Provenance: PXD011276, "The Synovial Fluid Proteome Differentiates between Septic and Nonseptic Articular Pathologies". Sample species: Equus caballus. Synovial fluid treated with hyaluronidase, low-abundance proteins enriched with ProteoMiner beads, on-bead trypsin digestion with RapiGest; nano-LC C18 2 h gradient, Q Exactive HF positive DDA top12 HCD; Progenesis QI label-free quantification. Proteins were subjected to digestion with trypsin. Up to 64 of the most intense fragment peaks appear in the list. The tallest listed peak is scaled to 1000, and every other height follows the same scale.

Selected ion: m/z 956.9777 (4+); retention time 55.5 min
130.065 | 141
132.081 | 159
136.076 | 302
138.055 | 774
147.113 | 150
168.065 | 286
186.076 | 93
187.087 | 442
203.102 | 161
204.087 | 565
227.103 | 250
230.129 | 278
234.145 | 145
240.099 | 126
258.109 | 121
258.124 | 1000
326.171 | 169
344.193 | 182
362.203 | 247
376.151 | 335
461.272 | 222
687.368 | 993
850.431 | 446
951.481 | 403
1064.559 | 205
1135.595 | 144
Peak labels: y1 at 147.11; y2 at 234.15; y3 at 362.20; y4 at 461.27; y6 at 687.37; y7 at 850.43; y8 at 951.48; y9 at 1064.56; y10 at 1135.60; b2 at 258.12; y3-H2O at 344.19; a2 at 230.13; int. TT at 203.10; int. PE at 227.10; int. EQ-H2O at 240.10; int. EQ at 258.11; int. PEV at 326.17; int. PYD at 376.15; Y immonium at 136.08
Rank 1: AWVNQLETQTGEASKLPYDVTTEQALTYPEVQSK
Probability correct: 0.90
Molecular formula: C169H262N42O59
Calculated monoisotopic mass: 3823.8792 Da
Precursor mass error: +0.6 ppm
Explained intensity: 71%
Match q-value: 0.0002
Protein: IQ motif containing GTPase activating protein 2 (IQGAP2, F6V6L8)
Location: 1009-1042
Organism: Equus caballus
Neutral mass: 3823.882 Da